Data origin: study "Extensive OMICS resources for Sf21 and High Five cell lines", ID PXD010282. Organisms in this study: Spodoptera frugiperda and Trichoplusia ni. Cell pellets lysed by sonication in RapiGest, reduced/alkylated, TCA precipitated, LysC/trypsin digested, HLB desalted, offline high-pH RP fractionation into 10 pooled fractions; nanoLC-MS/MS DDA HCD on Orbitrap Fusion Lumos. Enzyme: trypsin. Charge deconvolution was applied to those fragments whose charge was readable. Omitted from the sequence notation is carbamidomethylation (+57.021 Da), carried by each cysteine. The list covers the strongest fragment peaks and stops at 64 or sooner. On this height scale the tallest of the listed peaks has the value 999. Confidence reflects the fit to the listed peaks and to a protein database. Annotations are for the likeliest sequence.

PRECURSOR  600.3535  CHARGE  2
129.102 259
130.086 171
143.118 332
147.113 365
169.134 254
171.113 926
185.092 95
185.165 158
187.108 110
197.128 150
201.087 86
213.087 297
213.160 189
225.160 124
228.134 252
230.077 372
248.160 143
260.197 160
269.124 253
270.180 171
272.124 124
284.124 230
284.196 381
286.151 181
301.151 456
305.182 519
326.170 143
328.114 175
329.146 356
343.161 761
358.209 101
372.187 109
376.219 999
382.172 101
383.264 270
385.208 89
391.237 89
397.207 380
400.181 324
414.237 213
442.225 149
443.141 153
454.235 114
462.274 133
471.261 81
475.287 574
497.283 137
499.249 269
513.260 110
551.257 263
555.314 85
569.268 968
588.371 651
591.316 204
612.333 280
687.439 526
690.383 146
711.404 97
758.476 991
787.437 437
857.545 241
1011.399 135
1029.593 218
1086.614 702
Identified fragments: 147.113 -> y1 +K, 248.160 -> y2 +T, 305.182 -> y3 +G, 376.219 -> y4 +A, 475.287 -> y5 +V, 588.371 -> y6 +L, 687.439 -> y7 +V, 758.476 -> y8 +A, 857.545 -> y9 +V, 1029.593 -> y11 +GD, 1086.614 -> y12 +G, 171.113 -> b2 +IG, 228.134 -> b3 +G, 343.161 -> b4 +D, 442.225 -> b5 +V, 612.333 -> b7 +AV, 129.102 -> y1-H2O, 130.086 -> y1-NH3, 358.209 -> y4-H2O, 143.118 -> a2, 414.237 -> a5, 185.165 -> int. VL-CO, 213.160 -> int. VL, 230.077 -> int. GGD, 270.180 -> int. VAV, 272.124 -> int. GDV, 284.196 -> int. AVL, 329.146 -> int. GGDV, 383.264 -> int. VAVL, 385.208 -> int. DVAV
Call: IGGDVAVLVAGTK (99%)
Modifications: none
Mass error: +0.3 ppm
Intensity explained: 62%
Backbone bonds with an ion: 12 of 12
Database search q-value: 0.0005
Stretches of unproven order: none